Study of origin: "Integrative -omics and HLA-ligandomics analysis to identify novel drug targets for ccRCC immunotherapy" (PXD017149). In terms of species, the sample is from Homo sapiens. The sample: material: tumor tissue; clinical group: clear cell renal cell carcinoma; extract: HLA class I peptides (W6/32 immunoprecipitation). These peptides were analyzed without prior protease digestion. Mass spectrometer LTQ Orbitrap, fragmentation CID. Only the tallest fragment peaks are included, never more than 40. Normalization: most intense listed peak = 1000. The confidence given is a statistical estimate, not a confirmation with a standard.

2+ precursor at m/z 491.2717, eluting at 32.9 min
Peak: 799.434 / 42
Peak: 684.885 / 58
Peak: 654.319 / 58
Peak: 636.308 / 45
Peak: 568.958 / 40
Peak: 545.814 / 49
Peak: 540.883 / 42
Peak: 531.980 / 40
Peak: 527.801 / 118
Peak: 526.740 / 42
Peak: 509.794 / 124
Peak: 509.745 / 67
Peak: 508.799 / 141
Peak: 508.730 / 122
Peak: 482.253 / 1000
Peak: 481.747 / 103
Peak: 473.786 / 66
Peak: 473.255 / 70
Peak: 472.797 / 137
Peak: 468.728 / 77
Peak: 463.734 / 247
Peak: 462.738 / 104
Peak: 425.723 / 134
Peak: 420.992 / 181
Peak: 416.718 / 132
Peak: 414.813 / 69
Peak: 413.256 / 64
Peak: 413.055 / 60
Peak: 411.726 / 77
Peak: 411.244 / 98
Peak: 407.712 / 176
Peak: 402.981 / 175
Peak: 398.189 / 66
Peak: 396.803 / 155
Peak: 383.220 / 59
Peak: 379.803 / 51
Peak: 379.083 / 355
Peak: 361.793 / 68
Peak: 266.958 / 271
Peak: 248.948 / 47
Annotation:
b8²⁺: 425.72
b8-H2O²⁺: 416.72
b6: 654.32
b6-H2O: 636.31
Peptide call: HEKASTPVL
ID confidence: 90%
Other candidates: nothing close
Modifications: none
Chemical formula: C43H72N12O14
Theoretical neutral mass: 980.5291 Da
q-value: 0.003
Taxon: Homo sapiens
Residues whose order the peaks leave open: H1-T6, P7-V8